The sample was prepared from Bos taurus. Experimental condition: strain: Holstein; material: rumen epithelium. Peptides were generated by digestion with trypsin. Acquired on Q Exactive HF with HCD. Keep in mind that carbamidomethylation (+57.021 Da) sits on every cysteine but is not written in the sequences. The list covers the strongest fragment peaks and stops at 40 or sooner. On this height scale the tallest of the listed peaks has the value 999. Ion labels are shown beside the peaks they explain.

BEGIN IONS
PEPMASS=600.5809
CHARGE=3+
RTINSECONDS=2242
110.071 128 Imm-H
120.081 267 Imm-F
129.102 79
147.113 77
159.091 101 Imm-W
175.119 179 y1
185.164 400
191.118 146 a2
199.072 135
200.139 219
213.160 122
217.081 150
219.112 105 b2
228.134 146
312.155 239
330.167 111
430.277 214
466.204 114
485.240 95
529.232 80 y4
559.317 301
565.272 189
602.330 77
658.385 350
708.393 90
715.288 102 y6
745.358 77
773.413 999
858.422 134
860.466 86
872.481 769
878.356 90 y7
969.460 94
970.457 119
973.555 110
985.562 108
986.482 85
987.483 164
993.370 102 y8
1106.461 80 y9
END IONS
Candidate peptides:
1) FAEWCLDYGEHGCR, secure, 99%
Mods: only the fixed ones | Calculated mass: 1798.7192 Da | Precursor mass error: +0.9 ppm | Bond coverage: 7 of 13 | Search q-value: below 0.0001 | Protein match: Glutathione S-transferase LANCL1 (LANCL1, F1MVX2) | Species: Bos taurus | Precursor neutral mass: 1798.721 Da | Order not shown by the fragments: F1-A2, E3-C5, G9-E10, H11-C13
Looks chimeric with: ESIVDVEGVVR, charge 2, m/z 601.32; its peaks: 217.08 (b2) | 330.17 (b3) | 430.28 (y4) | 559.32 (y5) | 658.39 (y6) | 773.41 (y7) | 872.48 (y8) | 985.56 (y9)